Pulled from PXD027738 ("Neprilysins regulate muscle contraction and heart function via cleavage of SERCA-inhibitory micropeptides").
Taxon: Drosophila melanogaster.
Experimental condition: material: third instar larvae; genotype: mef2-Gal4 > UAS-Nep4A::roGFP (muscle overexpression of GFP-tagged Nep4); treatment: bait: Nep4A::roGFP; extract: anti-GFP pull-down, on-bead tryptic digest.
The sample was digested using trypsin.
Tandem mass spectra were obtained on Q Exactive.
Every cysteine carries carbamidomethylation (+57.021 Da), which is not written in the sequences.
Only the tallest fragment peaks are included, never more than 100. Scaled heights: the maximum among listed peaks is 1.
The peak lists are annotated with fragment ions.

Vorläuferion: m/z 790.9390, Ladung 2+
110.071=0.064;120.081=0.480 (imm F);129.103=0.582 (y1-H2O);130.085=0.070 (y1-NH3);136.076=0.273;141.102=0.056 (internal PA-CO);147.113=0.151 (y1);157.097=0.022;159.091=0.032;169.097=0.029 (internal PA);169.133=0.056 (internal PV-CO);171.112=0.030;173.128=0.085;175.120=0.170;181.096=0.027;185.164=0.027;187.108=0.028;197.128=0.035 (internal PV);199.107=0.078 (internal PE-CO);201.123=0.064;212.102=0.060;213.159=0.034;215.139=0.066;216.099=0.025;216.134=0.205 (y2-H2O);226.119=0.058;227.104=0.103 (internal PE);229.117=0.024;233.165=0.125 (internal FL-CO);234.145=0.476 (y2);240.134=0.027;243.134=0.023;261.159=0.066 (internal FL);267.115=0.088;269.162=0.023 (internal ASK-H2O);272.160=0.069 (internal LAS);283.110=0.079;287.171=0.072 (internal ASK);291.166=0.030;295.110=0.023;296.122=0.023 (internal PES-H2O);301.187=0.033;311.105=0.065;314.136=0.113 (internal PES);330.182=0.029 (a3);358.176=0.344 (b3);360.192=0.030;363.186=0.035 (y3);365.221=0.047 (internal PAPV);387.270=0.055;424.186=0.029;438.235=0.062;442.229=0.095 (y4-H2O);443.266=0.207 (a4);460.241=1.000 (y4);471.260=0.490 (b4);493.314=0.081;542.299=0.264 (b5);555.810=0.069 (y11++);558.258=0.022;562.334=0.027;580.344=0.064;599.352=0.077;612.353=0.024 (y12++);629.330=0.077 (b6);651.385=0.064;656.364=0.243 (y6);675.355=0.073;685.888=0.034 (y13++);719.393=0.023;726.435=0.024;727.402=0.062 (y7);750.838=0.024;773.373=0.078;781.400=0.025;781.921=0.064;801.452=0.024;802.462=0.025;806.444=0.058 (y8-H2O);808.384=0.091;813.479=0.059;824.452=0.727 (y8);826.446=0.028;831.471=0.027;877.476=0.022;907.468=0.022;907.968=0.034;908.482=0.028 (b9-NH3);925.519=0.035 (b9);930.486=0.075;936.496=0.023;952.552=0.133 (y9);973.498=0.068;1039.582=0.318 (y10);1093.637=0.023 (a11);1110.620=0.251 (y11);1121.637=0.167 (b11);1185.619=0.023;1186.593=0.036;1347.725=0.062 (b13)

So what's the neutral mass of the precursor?
Neutral mass: 1579.863 Da; formula: (m/z − 1.00728) × 2.

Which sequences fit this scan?
  (pyro)-QVFLASKPAPVPESK, 0.99

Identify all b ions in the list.
b3, b4, b5, b6, b9, b11 and b13.